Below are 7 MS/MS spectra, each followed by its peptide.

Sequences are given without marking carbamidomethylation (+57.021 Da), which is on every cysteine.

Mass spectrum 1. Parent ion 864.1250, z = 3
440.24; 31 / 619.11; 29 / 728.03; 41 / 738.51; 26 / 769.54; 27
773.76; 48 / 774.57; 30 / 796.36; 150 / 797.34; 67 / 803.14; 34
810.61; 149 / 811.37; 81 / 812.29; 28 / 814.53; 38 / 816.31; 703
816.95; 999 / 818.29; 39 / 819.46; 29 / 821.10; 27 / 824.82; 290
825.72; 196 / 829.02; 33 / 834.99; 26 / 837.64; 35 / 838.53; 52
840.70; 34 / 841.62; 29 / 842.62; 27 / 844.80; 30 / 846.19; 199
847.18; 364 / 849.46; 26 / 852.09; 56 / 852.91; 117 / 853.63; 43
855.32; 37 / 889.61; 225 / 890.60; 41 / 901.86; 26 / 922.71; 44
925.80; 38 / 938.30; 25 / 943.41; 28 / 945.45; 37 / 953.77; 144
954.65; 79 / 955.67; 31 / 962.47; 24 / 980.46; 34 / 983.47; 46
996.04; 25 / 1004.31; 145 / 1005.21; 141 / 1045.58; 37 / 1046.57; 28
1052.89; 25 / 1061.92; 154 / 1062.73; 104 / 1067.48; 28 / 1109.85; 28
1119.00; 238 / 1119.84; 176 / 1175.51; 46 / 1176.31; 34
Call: GSPLNDTEEGPAWLEVLRPVLAAR, 90%
Mass error: -0.7 ppm; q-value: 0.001
Annotated peaks:
440.24; 31 (?) / 619.11; 29 (?) / 728.03; 41 (?) / 738.51; 26 (?) / 769.54; 27 (?)
773.76; 48 (?) / 774.57; 30 (?) / 796.36; 150 (b8-H2O or y14^2) / 797.34; 67 (?) / 803.14; 34 (?)
810.61; 149 (?) / 811.37; 81 (?) / 812.29; 28 (?) / 814.53; 38 (?) / 816.31; 703 (y22^3)
816.95; 999 (?) / 818.29; 39 (?) / 819.46; 29 (?) / 821.10; 27 (?) / 824.82; 290 (y15^2)
825.72; 196 (?) / 829.02; 33 (?) / 834.99; 26 (?) / 837.64; 35 (?) / 838.53; 52 (?)
840.70; 34 (?) / 841.62; 29 (?) / 842.62; 27 (?) / 844.80; 30 (?) / 846.19; 199 (?)
847.18; 364 (?) / 849.46; 26 (?) / 852.09; 56 (?) / 852.91; 117 (?) / 853.63; 43 (?)
855.32; 37 (?) / 889.61; 225 (?) / 890.60; 41 (?) / 901.86; 26 (?) / 922.71; 44 (?)
925.80; 38 (?) / 938.30; 25 (?) / 943.41; 28 (b9) / 945.45; 37 (?) / 953.77; 144 (y17^2)
954.65; 79 (?) / 955.67; 31 (?) / 962.47; 24 (?) / 980.46; 34 (?) / 983.47; 46 (?)
996.04; 25 (?) / 1004.31; 145 (y18^2) / 1005.21; 141 (?) / 1045.58; 37 (?) / 1046.57; 28 (?)
1052.89; 25 (?) / 1061.92; 154 (y19^2) / 1062.73; 104 (?) / 1067.48; 28 (?) / 1109.85; 28 (?)
1119.00; 238 (y20^2) / 1119.84; 176 (?) / 1175.51; 46 (?) / 1176.31; 34 (?)

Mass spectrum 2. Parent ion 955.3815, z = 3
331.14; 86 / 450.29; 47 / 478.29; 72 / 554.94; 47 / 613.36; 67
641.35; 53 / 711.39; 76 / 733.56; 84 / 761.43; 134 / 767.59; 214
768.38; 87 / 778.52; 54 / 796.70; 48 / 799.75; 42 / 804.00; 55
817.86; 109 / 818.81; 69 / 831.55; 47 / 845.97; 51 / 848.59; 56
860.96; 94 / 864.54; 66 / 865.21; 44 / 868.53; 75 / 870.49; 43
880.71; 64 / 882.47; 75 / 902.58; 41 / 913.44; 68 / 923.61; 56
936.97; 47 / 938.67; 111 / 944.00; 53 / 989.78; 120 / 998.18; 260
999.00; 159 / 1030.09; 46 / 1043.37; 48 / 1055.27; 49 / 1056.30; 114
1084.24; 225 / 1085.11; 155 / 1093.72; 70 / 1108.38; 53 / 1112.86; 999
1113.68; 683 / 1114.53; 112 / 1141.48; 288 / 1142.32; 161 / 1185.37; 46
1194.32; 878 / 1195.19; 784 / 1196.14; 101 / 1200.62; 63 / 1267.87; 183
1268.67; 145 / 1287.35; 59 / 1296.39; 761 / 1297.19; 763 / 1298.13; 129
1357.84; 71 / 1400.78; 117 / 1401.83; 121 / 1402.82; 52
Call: CLGFYGGDACETPQAEHCFQGCSGR, 90%
Mass error: +0.7 ppm; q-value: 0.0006
Annotated peaks:
331.14; 86 (b3) / 450.29; 47 (?) / 478.29; 72 (b4) / 554.94; 47 (y9^2) / 613.36; 67 (?)
641.35; 53 (b5) / 711.39; 76 (?) / 733.56; 84 (?) / 761.43; 134 (?) / 767.59; 214 (y13^2)
768.38; 87 (?) / 778.52; 54 (?) / 796.70; 48 (?) / 799.75; 42 (?) / 804.00; 55 (?)
817.86; 109 (y14^2) / 818.81; 69 (?) / 831.55; 47 (?) / 845.97; 51 (?) / 848.59; 56 (?)
860.96; 94 (?) / 864.54; 66 (y23^3) / 865.21; 44 (?) / 868.53; 75 (?) / 870.49; 43 (?)
880.71; 64 (?) / 882.47; 75 (y15^2) / 902.58; 41 (?) / 913.44; 68 (?) / 923.61; 56 (?)
936.97; 47 (?) / 938.67; 111 (b17-H2O^2) / 944.00; 53 (?) / 989.78; 120 (?) / 998.18; 260 (y17^2)
999.00; 159 (?) / 1030.09; 46 (?) / 1043.37; 48 (?) / 1055.27; 49 (?) / 1056.30; 114 (?)
1084.24; 225 (y19^2) / 1085.11; 155 (?) / 1093.72; 70 (?) / 1108.38; 53 (y9) / 1112.86; 999 (y20^2)
1113.68; 683 (?) / 1114.53; 112 (?) / 1141.48; 288 (?) / 1142.32; 161 (?) / 1185.37; 46 (?)
1194.32; 878 (y21^2) / 1195.19; 784 (?) / 1196.14; 101 (?) / 1200.62; 63 (?) / 1267.87; 183 (y22^2)
1268.67; 145 (?) / 1287.35; 59 (?) / 1296.39; 761 (y23^2) / 1297.19; 763 (?) / 1298.13; 129 (?)
1357.84; 71 (?) / 1400.78; 117 (?) / 1401.83; 121 (?) / 1402.82; 52 (?)

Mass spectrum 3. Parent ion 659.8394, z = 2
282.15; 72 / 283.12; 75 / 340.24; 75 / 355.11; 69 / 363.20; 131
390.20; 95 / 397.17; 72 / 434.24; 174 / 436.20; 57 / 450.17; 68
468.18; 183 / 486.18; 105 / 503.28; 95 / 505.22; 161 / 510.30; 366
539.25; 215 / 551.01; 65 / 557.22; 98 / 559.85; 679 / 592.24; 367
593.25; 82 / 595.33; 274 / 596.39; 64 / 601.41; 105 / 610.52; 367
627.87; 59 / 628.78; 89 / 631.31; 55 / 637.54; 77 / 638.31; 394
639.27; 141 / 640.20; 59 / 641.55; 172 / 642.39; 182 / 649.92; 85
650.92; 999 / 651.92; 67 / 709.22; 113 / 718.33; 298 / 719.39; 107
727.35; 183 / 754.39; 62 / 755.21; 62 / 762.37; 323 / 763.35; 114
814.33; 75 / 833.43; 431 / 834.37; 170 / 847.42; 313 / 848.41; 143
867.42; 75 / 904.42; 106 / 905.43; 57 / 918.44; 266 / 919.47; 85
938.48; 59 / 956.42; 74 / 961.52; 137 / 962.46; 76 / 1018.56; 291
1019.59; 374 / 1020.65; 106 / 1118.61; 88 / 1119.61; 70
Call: AGTAGGAAVASAASTR, 99%
Mass error: +0.4 ppm; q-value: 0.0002
Annotated peaks:
282.15; 72 (?) / 283.12; 75 (b4-H2O) / 340.24; 75 (b5-H2O) / 355.11; 69 (?) / 363.20; 131 (y3)
390.20; 95 (?) / 397.17; 72 (b6-H2O) / 434.24; 174 (y4) / 436.20; 57 (?) / 450.17; 68 (?)
468.18; 183 (b7-H2O) / 486.18; 105 (b7) / 503.28; 95 (?) / 505.22; 161 (y5) / 510.30; 366 (?)
539.25; 215 (b8-H2O) / 551.01; 65 (?) / 557.22; 98 (b8) / 559.85; 679 (?) / 592.24; 367 (y6)
593.25; 82 (y6 13C) / 595.33; 274 (?) / 596.39; 64 (?) / 601.41; 105 (?) / 610.52; 367 (?)
627.87; 59 (?) / 628.78; 89 (?) / 631.31; 55 (?) / 637.54; 77 (?) / 638.31; 394 (b9-H2O)
639.27; 141 (b9-H2O 13C) / 640.20; 59 (?) / 641.55; 172 (?) / 642.39; 182 (?) / 649.92; 85 (?)
650.92; 999 (prec-H2O^2) / 651.92; 67 (?) / 709.22; 113 (?) / 718.33; 298 (?) / 719.39; 107 (?)
727.35; 183 (b10) / 754.39; 62 (?) / 755.21; 62 (?) / 762.37; 323 (y8) / 763.35; 114 (y8 13C)
814.33; 75 (b11) / 833.43; 431 (y9) / 834.37; 170 (y9 13C) / 847.42; 313 (?) / 848.41; 143 (?)
867.42; 75 (b12-H2O) / 904.42; 106 (y10) / 905.43; 57 (y10 13C) / 918.44; 266 (?) / 919.47; 85 (?)
938.48; 59 (b13-H2O) / 956.42; 74 (b13) / 961.52; 137 (y11) / 962.46; 76 (y11 13C) / 1018.56; 291 (y12)
1019.59; 374 (?) / 1020.65; 106 (?) / 1118.61; 88 (?) / 1119.61; 70 (?)

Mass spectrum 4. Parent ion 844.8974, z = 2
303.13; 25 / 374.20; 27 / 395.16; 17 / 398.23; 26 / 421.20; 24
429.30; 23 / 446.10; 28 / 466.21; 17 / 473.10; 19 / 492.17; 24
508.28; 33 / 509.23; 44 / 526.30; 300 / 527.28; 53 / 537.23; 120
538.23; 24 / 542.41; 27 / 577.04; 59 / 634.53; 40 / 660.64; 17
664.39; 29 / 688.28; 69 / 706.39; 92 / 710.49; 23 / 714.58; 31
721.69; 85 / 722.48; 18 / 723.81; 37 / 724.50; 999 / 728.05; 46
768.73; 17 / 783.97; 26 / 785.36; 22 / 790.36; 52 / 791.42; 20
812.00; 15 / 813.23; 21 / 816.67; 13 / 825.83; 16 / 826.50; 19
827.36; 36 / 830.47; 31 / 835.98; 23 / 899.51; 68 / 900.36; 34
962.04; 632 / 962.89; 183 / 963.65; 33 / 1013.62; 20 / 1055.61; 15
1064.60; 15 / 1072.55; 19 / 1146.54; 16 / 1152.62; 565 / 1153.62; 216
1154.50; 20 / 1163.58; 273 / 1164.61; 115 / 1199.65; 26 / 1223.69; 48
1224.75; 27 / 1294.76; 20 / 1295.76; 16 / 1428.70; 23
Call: AYCAAPGVNCVPPAGGK, 99%
Mass error: -0.5 ppm; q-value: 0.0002
Annotated peaks:
303.13; 25 (?) / 374.20; 27 (?) / 395.16; 17 (b3) / 398.23; 26 (?) / 421.20; 24 (?)
429.30; 23 (y5) / 446.10; 28 (?) / 466.21; 17 (b4) / 473.10; 19 (?) / 492.17; 24 (?)
508.28; 33 (y6-H2O) / 509.23; 44 (?) / 526.30; 300 (y6) / 527.28; 53 (y6 13C) / 537.23; 120 (b5)
538.23; 24 (b5 13C) / 542.41; 27 (?) / 577.04; 59 (y12^2) / 634.53; 40 (?) / 660.64; 17 (?)
664.39; 29 (?) / 688.28; 69 (?) / 706.39; 92 (?) / 710.49; 23 (?) / 714.58; 31 (?)
721.69; 85 (?) / 722.48; 18 (?) / 723.81; 37 (?) / 724.50; 999 (?) / 728.05; 46 (y15^2)
768.73; 17 (?) / 783.97; 26 (?) / 785.36; 22 (y8) / 790.36; 52 (b8) / 791.42; 20 (b8 13C)
812.00; 15 (?) / 813.23; 21 (?) / 816.67; 13 (?) / 825.83; 16 (?) / 826.50; 19 (?)
827.36; 36 (?) / 830.47; 31 (?) / 835.98; 23 (prec-H2O^2) / 899.51; 68 (y9) / 900.36; 34 (y9 13C)
962.04; 632 (?) / 962.89; 183 (?) / 963.65; 33 (?) / 1013.62; 20 (?) / 1055.61; 15 (?)
1064.60; 15 (?) / 1072.55; 19 (?) / 1146.54; 16 (b11-NH3) / 1152.62; 565 (y12) / 1153.62; 216 (y12 13C)
1154.50; 20 (?) / 1163.58; 273 (b11) / 1164.61; 115 (b11 13C) / 1199.65; 26 (?) / 1223.69; 48 (y13)
1224.75; 27 (y13 13C) / 1294.76; 20 (?) / 1295.76; 16 (?) / 1428.70; 23 (b14)

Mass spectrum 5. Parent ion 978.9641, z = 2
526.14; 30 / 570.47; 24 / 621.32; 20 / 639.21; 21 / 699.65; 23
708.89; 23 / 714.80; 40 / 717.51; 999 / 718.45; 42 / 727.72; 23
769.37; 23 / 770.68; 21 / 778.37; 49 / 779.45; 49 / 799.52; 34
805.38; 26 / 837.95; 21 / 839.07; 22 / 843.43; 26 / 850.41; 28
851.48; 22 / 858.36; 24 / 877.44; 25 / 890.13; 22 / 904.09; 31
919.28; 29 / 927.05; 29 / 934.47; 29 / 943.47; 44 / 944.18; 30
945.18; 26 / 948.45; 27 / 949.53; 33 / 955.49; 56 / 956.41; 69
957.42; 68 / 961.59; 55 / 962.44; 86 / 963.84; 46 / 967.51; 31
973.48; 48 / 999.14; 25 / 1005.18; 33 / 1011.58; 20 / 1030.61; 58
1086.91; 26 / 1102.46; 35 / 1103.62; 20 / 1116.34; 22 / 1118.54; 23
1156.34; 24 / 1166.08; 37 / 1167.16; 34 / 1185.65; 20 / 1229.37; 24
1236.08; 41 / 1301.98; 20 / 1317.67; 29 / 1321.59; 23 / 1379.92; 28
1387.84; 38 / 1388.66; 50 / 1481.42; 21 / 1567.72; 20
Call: GALADAAASQQPPGGSGSCVR, 90%
Mass error: +0.9 ppm; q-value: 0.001
Annotated peaks:
526.14; 30 (?) / 570.47; 24 (b7) / 621.32; 20 (?) / 639.21; 21 (?) / 699.65; 23 (?)
708.89; 23 (?) / 714.80; 40 (?) / 717.51; 999 (?) / 718.45; 42 (?) / 727.72; 23 (?)
769.37; 23 (?) / 770.68; 21 (?) / 778.37; 49 (?) / 779.45; 49 (?) / 799.52; 34 (?)
805.38; 26 (?) / 837.95; 21 (?) / 839.07; 22 (?) / 843.43; 26 (?) / 850.41; 28 (?)
851.48; 22 (?) / 858.36; 24 (?) / 877.44; 25 (?) / 890.13; 22 (?) / 904.09; 31 (?)
919.28; 29 (?) / 927.05; 29 (?) / 934.47; 29 (?) / 943.47; 44 (?) / 944.18; 30 (?)
945.18; 26 (?) / 948.45; 27 (?) / 949.53; 33 (?) / 955.49; 56 (y10-H2O) / 956.41; 69 (?)
957.42; 68 (?) / 961.59; 55 (?) / 962.44; 86 (?) / 963.84; 46 (?) / 967.51; 31 (b11-NH3)
973.48; 48 (y10) / 999.14; 25 (?) / 1005.18; 33 (?) / 1011.58; 20 (?) / 1030.61; 58 (?)
1086.91; 26 (?) / 1102.46; 35 (?) / 1103.62; 20 (?) / 1116.34; 22 (?) / 1118.54; 23 (?)
1156.34; 24 (?) / 1166.08; 37 (?) / 1167.16; 34 (?) / 1185.65; 20 (?) / 1229.37; 24 (?)
1236.08; 41 (?) / 1301.98; 20 (?) / 1317.67; 29 (?) / 1321.59; 23 (?) / 1379.92; 28 (b16)
1387.84; 38 (y14) / 1388.66; 50 (?) / 1481.42; 21 (?) / 1567.72; 20 (?)

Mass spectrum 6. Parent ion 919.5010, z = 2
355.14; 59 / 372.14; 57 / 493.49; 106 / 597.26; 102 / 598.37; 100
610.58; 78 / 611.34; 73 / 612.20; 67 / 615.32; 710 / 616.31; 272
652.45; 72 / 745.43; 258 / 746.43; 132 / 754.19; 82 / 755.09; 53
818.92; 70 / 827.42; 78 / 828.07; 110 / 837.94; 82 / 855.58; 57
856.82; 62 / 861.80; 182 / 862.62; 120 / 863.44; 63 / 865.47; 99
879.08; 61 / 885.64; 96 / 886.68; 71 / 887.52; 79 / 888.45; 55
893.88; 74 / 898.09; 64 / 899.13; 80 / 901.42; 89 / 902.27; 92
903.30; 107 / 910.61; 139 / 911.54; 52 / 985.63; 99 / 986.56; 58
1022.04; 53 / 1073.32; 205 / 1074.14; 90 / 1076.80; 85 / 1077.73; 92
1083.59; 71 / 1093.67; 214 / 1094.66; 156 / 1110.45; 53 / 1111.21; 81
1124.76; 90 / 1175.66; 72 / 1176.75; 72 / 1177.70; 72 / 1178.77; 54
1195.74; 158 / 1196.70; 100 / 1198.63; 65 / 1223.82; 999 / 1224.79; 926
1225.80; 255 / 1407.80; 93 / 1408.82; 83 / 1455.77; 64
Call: AIFVGTRPPNAVPQENK, 90%
Mass error: +1.5 ppm; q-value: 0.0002
Annotated peaks:
355.14; 59 (?) / 372.14; 57 (y3-H2O) / 493.49; 106 (?) / 597.26; 102 (y5-H2O) / 598.37; 100 (?)
610.58; 78 (?) / 611.34; 73 (?) / 612.20; 67 (?) / 615.32; 710 (y5) / 616.31; 272 (y5 13C)
652.45; 72 (?) / 745.43; 258 (b7) / 746.43; 132 (b7 13C) / 754.19; 82 (y14^2) / 755.09; 53 (?)
818.92; 70 (?) / 827.42; 78 (y15^2) / 828.07; 110 (?) / 837.94; 82 (?) / 855.58; 57 (?)
856.82; 62 (?) / 861.80; 182 (?) / 862.62; 120 (?) / 863.44; 63 (?) / 865.47; 99 (?)
879.08; 61 (?) / 885.64; 96 (?) / 886.68; 71 (?) / 887.52; 79 (?) / 888.45; 55 (?)
893.88; 74 (?) / 898.09; 64 (?) / 899.13; 80 (?) / 901.42; 89 (?) / 902.27; 92 (?)
903.30; 107 (?) / 910.61; 139 (prec-H2O^2) / 911.54; 52 (?) / 985.63; 99 (?) / 986.56; 58 (?)
1022.04; 53 (?) / 1073.32; 205 (?) / 1074.14; 90 (?) / 1076.80; 85 (?) / 1077.73; 92 (?)
1083.59; 71 (?) / 1093.67; 214 (y10) / 1094.66; 156 (y10 13C) / 1110.45; 53 (?) / 1111.21; 81 (?)
1124.76; 90 (b11) / 1175.66; 72 (?) / 1176.75; 72 (?) / 1177.70; 72 (?) / 1178.77; 54 (?)
1195.74; 158 (a12) / 1196.70; 100 (?) / 1198.63; 65 (?) / 1223.82; 999 (b12) / 1224.79; 926 (b12 13C)
1225.80; 255 (?) / 1407.80; 93 (y13) / 1408.82; 83 (y13 13C) / 1455.77; 64 (?)

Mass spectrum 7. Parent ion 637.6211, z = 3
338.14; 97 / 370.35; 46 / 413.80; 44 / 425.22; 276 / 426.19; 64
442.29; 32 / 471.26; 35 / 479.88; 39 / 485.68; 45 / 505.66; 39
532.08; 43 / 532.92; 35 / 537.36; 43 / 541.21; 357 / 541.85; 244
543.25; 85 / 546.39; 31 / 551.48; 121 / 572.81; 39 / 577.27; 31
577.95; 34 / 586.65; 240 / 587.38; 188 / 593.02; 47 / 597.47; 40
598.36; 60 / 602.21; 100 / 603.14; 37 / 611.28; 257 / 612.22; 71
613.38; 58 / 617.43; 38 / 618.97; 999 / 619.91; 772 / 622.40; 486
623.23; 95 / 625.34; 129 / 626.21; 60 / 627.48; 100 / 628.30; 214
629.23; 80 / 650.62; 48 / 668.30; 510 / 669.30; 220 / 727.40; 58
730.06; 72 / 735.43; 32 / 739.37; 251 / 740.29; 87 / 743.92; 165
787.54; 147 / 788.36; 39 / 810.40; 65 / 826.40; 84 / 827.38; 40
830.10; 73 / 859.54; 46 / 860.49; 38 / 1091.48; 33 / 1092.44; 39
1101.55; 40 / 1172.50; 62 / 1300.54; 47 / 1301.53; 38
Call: SPAWGEVVDCAAGWSYR, 99%
Mass error: -0.1 ppm; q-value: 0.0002
Annotated peaks:
338.14; 97 (y2) / 370.35; 46 (y6^2) / 413.80; 44 (b8^2) / 425.22; 276 (y3) / 426.19; 64 (y3 13C)
442.29; 32 (b4) / 471.26; 35 (?) / 479.88; 39 (?) / 485.68; 45 (y8^2) / 505.66; 39 (?)
532.08; 43 (?) / 532.92; 35 (?) / 537.36; 43 (?) / 541.21; 357 (?) / 541.85; 244 (?)
543.25; 85 (y9^2) / 546.39; 31 (?) / 551.48; 121 (b10^2) / 572.81; 39 (?) / 577.27; 31 (?)
577.95; 34 (?) / 586.65; 240 (b11^2) / 587.38; 188 (?) / 593.02; 47 (?) / 597.47; 40 (?)
598.36; 60 (?) / 602.21; 100 (?) / 603.14; 37 (?) / 611.28; 257 (y4) / 612.22; 71 (y4 13C)
613.38; 58 (?) / 617.43; 38 (?) / 618.97; 999 (?) / 619.91; 772 (?) / 622.40; 486 (b12^2)
623.23; 95 (?) / 625.34; 129 (?) / 626.21; 60 (?) / 627.48; 100 (?) / 628.30; 214 (b6)
629.23; 80 (b6 13C) / 650.62; 48 (?) / 668.30; 510 (y5) / 669.30; 220 (y5 13C) / 727.40; 58 (b7)
730.06; 72 (?) / 735.43; 32 (?) / 739.37; 251 (y6) / 740.29; 87 (y6 13C) / 743.92; 165 (b14^2)
787.54; 147 (b15^2) / 788.36; 39 (?) / 810.40; 65 (y7) / 826.40; 84 (b8) / 827.38; 40 (b8 13C)
830.10; 73 (?) / 859.54; 46 (?) / 860.49; 38 (?) / 1091.48; 33 (?) / 1092.44; 39 (?)
1101.55; 40 (b10) / 1172.50; 62 (b11) / 1300.54; 47 (b13) / 1301.53; 38 (b13 13C)

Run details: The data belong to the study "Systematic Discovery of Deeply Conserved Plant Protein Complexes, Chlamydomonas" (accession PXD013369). Source species: Chlamydomonas reinhardtii. Proteins were digested with trypsin. Expect fragment mass errors of up to 0.5 m/z.